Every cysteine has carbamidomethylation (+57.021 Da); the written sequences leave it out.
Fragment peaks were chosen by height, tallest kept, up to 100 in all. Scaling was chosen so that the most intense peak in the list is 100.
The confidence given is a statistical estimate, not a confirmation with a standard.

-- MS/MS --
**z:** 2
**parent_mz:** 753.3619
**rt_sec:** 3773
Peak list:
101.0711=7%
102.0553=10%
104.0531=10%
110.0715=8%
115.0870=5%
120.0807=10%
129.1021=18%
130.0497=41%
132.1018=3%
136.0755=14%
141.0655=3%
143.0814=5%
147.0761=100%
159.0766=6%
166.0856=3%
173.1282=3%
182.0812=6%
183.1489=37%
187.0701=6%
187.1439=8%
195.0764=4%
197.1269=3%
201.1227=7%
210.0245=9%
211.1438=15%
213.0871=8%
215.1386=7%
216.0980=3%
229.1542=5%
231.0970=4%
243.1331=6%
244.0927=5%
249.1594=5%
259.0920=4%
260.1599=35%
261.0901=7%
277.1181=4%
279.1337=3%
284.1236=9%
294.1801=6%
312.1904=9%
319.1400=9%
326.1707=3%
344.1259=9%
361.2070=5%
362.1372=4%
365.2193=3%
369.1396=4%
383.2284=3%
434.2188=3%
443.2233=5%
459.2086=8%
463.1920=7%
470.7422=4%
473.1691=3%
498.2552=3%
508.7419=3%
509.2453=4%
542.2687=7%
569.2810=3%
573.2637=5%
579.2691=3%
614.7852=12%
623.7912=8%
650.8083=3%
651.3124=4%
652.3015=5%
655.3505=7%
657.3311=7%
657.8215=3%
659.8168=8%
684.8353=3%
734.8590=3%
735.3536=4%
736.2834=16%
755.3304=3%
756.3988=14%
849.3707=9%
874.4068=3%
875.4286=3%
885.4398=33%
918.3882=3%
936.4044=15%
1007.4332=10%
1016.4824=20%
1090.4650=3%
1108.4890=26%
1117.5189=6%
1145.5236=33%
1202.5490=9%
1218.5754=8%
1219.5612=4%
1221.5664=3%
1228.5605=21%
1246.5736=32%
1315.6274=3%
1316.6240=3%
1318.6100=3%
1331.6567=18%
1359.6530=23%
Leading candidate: AAENRLTEMETLQ [90%]
Modified residues: none | Elemental formula: C61H104N18O24S | Calculated mass: 1504.7192 Da | Error: -6.6 ppm | Share of listed intensity explained: 57% | Cleavages seen: 9 of 12 | Source protein: Myosin-9 (MYH9, P35579) | Location: 863-875 | Peptide ends: one end was not made by the enzyme
Fragment matches: imm. Q (101.0711) | imm. E (102.0553) | imm. M (104.0531) | a2 (115.0870) | y1-NH3 (130.0497) | b2 (143.0814) | y1 (147.0761) | internal-LT-CO (187.1439) | internal-LT-H2O (197.1269) | internal-TE-H2O (213.0871) | internal-LT (215.1386) | internal-EN-CO (216.0980) | internal-TE (231.0970) | y2-NH3 (243.1331) | internal-EN (244.0927) | y2 (260.1599) | internal-EM (261.0901) | internal-TEM-H2O (344.1259) | y3 (361.2070) | internal-TEM (362.1372) | b4-NH3 (369.1396) | b8-H2O^2+ (434.2188) | b8^2+ (443.2233) | b9^2+ (508.7419) | b9^2+ isotope (509.2453) | b5 (542.2687) | b10^2+ (573.2637) | b11-H2O^2+ (614.7852) | b11^2+ (623.7912) | b6 (655.3505) | b7 (756.3988) | b8 (885.4398) | b9 (1016.4824) | b10 (1145.5236) | a11 (1218.5754) | b11-H2O (1228.5605) | b11 (1246.5736) | a12 (1331.6567) | b12 (1359.6530)

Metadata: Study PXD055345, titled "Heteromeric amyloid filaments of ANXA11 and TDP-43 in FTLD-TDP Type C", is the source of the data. The sample analysed here came from Homo sapiens. Proteolytic enzyme: chymotrypsin. MS2 spectra: HCD, acquired on Q Exactive Plus.